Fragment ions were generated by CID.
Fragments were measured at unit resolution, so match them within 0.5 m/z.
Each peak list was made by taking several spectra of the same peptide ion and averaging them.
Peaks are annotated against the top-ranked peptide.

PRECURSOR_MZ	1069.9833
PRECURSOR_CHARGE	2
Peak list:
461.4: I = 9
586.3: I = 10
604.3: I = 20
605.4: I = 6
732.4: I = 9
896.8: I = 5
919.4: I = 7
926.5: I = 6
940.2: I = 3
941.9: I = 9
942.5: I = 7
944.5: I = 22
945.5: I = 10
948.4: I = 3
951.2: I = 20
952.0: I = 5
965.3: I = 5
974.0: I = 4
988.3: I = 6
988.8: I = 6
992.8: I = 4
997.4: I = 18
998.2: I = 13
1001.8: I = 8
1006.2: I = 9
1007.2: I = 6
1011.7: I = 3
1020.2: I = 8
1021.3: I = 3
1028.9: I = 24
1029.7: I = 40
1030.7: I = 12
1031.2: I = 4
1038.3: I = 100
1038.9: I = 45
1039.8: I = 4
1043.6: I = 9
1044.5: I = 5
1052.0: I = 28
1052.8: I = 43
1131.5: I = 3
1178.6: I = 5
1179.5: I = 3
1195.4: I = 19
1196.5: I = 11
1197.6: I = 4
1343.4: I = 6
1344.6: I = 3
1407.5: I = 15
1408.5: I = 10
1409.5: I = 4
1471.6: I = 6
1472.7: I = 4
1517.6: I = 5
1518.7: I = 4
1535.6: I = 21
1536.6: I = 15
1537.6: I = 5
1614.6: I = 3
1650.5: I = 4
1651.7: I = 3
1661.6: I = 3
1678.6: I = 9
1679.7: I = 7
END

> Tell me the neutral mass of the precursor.
Mass (neutral) 2137.952 Da, computed as (m/z − 1.00728) × 2.

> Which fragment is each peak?
- y9, 948.4
- y11, 1195.4
- y13, 1407.5
- y14, 1535.6
- y17^2, 951.2
- b5, 604.3
- b6, 732.4
- b8, 944.5
- b15, 1678.6
- b18^2, 997.4
- y14-H2O, 1517.6
- y17-H2O^2, 941.9
- b5-H2O, 586.3
- b8-H2O, 926.5
- b15-NH3, 1661.6
- b5 isotope, 605.4
- b8 isotope, 945.5
- y11 isotope, 1196.5
- y13 isotope, 1408.5
- y14-H2O isotope, 1518.7
- y14 isotope, 1536.6
- b15 isotope, 1679.7

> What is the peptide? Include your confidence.
HTHIDKPDC[Carbamidomethyl]SGPAM[Oxidation]DISNK
Conf.: very strong, 99%
Not ruled out: n/a

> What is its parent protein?
Transmembrane 9 superfamily member 2 (Tm9sf2, Q66HG5), residues 242 to 260.